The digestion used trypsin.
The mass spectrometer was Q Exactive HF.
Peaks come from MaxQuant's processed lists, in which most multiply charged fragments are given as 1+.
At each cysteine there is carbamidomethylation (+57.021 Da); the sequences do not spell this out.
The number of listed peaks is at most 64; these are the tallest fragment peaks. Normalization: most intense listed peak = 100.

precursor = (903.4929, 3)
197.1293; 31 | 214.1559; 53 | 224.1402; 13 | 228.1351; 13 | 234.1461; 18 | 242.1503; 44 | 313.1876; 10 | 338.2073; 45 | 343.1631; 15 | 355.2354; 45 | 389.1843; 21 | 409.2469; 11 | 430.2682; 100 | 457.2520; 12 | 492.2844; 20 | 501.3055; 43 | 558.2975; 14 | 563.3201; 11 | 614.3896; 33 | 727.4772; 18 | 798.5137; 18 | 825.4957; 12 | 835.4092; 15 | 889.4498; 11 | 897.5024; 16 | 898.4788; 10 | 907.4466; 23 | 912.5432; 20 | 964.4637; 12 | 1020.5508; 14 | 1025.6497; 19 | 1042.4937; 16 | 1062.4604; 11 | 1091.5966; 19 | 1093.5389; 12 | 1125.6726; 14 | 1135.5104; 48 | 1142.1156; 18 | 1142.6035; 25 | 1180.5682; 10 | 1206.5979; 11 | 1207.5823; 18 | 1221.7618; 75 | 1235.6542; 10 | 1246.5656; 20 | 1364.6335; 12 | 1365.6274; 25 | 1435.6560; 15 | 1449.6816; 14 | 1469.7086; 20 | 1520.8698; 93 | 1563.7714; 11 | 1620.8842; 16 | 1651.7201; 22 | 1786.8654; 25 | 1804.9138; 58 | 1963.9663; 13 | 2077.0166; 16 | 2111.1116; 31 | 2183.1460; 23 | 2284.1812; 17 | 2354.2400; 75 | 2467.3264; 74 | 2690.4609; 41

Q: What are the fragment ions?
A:
y2: 234.15
y4: 430.27
y5: 501.31
y6: 614.39
y7: 727.48
y8: 798.51
y9: 912.54
y10: 1025.65
y12: 1221.76
y15: 1520.87
y20: 2111.11
y21^2+: 1091.60
y22^2+: 1142.12
y23: 2354.24
y24: 2467.33
b2: 242.15
b3: 355.24
b2-18: 224.14
b3-17: 338.21
b4-17: 409.25
b10-18: 1042.49
b14-18: 1469.71
b19-18: 1963.97
a2: 214.16
p-18^3+: 897.50
int PV: 197.13
int LN: 228.14
int KPS: 313.19

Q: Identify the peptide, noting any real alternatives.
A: QLLATASCSQKPSDPVLNALLAPVSK (confident)

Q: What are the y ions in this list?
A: y2, y4, y5, y6, y7, y8, y9, y10, y12, y15, y20, y21, y22, y23 and y24.

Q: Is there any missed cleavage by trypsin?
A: The peptide contains none.

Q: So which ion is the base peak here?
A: It is y4 at m/z 430.2682: the last 4 residues (PVSK), charge 1+.